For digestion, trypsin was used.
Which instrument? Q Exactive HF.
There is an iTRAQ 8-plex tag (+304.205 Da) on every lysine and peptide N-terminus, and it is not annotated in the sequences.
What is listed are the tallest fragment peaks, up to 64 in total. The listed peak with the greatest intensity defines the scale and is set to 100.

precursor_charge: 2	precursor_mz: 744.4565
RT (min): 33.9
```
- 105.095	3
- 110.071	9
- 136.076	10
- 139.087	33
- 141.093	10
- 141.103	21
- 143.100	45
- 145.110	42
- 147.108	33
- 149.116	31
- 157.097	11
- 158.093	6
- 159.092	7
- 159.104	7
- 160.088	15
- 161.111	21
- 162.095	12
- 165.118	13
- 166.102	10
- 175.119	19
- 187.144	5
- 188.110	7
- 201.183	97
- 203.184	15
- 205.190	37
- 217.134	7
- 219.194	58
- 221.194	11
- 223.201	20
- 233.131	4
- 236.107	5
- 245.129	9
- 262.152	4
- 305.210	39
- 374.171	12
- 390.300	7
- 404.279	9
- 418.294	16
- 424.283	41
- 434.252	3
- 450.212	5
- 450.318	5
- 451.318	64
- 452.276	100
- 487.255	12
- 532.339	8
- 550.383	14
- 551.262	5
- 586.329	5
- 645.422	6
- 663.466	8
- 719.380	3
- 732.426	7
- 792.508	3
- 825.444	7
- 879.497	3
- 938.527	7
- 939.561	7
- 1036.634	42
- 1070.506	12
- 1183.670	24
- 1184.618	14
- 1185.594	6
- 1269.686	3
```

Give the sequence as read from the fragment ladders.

Neutral mass 1486.898 Da (precursor m/z 744.4565, 2+).

Beginning at water plus a proton (19.018), read the y ions from the C-terminus:
y1 451.318: +432.300 = K(+304.21)
y2 550.383: +99.065 = V
y3 663.466: +113.083 = L/I
y4 792.508: +129.042 = E
y6 1036.634: +244.126 = a gap (could be F + P, or L/I + M, in either order)
MH+ - last y ion: 451.27 = F with the terminal +304.21

b series, N-terminal residue first, counted from a proton (1.007):
b1 452.276: +451.269 = F with the terminal +304.21
b(n) 825.444: +373.168 = a stretch that the mass alone does not identify
b(n) 938.527: +113.083 = L/I
Whole peptide (MH+, less water) minus the last b ion: 531.37 = a gap (could be K(+304.21) + V, in either order)

So far the sequence reads F[244.126 Da]ELVK, with masses in place of the unread parts. Mass does not tell L from I, so L stands for either.

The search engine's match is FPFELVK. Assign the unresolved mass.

244.126 Da is PF, whose residues add up to 244.121.
Whole peptide: calculated 1486.901 Da, measured 1486.898.

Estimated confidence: near certain
Peaks accounted for:
ion	m/z
intact tag	305.210
internal PFE	374.171
a1	424.283
y1	451.318
b1	452.276
internal PFEL	487.255
y2	550.383
y3	663.466
y4	792.508
b4	825.444
b5	938.527
y6	1036.634